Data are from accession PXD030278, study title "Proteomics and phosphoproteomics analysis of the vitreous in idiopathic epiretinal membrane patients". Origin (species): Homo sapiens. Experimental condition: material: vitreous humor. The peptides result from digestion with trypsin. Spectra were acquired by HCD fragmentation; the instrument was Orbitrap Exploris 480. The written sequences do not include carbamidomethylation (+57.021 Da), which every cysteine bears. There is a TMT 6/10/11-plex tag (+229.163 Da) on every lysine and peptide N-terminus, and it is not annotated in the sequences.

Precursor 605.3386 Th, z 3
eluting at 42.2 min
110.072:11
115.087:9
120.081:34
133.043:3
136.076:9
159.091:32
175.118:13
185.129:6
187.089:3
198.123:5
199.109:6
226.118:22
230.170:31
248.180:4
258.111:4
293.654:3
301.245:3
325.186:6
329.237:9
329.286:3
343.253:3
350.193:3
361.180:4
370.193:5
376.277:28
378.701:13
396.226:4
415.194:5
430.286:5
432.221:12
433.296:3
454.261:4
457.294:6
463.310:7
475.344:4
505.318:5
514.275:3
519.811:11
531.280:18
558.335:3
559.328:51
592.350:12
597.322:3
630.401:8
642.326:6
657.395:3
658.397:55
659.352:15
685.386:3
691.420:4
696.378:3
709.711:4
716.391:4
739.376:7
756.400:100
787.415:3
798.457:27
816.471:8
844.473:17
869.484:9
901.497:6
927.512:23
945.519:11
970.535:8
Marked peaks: y1 +R at 175.118, y3 +GQ[+0.9840] at 361.180, y4 +A at 432.221, y5 +V at 531.280, y6 +Q at 659.352, y7 +P at 756.400, y7(2+) at 378.701, y8 +L at 869.484, y9 +T at 970.535, b1 +V at 329.237, b2 +T at 430.286, b3 +E at 559.328, b4 +V at 658.397, b5 +W at 844.473, b6 +T at 945.519, y4-NH3 at 415.194, y6-NH3 at 642.326, y7-NH3 at 739.376, y7-NH3(2+) at 370.193, b6-H2O at 927.512, a1 at 301.245, a4 at 630.401, internal PQ-CO at 198.123, internal PQ at 226.118, internal PQV at 325.186, internal PQVA at 396.226, immonium W at 159.091, whole tag at 230.170
Best candidate: VTEVWTLPQVAGQ[+0.9840]R (secure)
Elemental formula: C79[13C]4H133N20[15N]O24 | Precursor mass error: +0.2 ppm | Explained intensity: 66% | Cleavages seen: 12 of 13 | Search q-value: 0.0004 | Protein: Retinol-binding protein 3 (RBP3, P10745) | Organism: Homo sapiens | Precursor neutral mass: 1812.994 Da | Residues the ladder does not order: G12-Q13